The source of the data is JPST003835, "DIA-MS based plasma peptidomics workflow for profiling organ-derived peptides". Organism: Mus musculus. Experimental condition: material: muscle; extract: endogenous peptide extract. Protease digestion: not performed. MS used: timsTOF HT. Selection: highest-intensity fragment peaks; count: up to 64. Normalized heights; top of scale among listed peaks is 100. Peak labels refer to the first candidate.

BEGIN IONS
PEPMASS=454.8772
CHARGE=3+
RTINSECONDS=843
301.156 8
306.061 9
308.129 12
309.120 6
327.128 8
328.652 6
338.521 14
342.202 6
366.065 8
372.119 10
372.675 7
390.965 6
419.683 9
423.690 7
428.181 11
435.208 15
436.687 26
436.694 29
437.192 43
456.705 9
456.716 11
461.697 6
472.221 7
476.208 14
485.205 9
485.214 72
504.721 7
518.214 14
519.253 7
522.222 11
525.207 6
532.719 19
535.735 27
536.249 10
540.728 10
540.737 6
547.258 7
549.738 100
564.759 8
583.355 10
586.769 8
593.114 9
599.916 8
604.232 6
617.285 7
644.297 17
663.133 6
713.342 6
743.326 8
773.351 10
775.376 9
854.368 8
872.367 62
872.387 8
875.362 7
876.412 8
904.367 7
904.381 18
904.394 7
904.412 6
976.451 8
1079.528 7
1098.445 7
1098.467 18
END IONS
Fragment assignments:
519.253 y9 2+
328.652 b6 2+
743.326 b7
872.367 b8
436.687 b8 2+
485.214 b9 2+
1098.467 b10
549.738 b10 2+
644.297 y11-H2O 2+
854.368 b8-H2O
428.181 b8-NH3 2+
476.208 b9-H2O 2+
540.728 b10-H2O 2+
Leading candidate: GHMSRSSEPEVF, confident
Elemental formula: C57H87N17O20S; Monoisotopic mass: 1361.6034 Da; Bonds covered: 6 of 11; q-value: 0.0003; Source protein: Seminal vesicle secretory protein 4 (Svs4, P18419); Protein positions: 45-56; Neutral mass: 1361.610 Da; Order not shown by the fragments: G1-M3, S4-S6, V11-F12